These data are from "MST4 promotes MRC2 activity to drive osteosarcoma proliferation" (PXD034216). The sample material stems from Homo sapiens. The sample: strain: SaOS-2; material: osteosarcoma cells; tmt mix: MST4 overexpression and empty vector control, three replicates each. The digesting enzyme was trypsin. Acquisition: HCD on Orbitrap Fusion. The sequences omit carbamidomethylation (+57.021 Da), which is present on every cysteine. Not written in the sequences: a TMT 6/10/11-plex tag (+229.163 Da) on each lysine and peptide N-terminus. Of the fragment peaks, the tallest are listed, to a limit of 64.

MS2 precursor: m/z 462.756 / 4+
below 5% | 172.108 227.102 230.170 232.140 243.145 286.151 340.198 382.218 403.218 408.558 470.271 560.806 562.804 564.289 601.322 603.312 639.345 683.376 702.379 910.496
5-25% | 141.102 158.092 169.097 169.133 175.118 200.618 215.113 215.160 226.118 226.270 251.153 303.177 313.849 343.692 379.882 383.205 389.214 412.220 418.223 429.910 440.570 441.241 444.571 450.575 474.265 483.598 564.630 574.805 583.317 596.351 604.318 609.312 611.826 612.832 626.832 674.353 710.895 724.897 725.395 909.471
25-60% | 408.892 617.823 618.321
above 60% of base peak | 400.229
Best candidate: RDAGGPRPESPVPAGR, very high
PTMs: only the fixed ones | Chemical formula: C75[13C]4H131N26[15N]O24 | Calculated mass: 1846.9965 Da | Share of listed intensity explained: 67% | Bonds covered: 10 of 15 | Source protein: Phosphatidylserine synthase 2 (PTDSS2, Q9BVG9) | Species: Homo sapiens | Measured neutral mass: 1846.995 Da
Matched peaks: 141.102 is int(PA-28); 158.092 is y1-17; 169.097 is int(PA); 175.118 is y1; 200.618 is y4^2; 215.113 is y2-17; 226.118 is int(PAG); 227.102 is int(PE); 230.170 is intact tag; 232.140 is y2; 251.153 is b2^2; 286.151 is y3-17; 303.177 is y3; 313.849 is b7^3; 343.692 is b5^2; 382.218 is y4-18; 383.205 is y4-17; 389.214 is b9^3; 400.229 is y4; 418.223 is b10^3; 450.575 is b11^3; 470.271 is b7^2; 483.598 is b12^3; 574.805 is b9-17^2; 583.317 is b9^2; 596.351 is y6; 601.322 is y12-18^2; 617.823 is b10-18^2; 618.321 is b10-17^2; 626.832 is b10^2; 674.353 is y14^2; 683.376 is y7; 724.897 is b12^2; 725.395 is b12^2 M+1; 909.471 is y9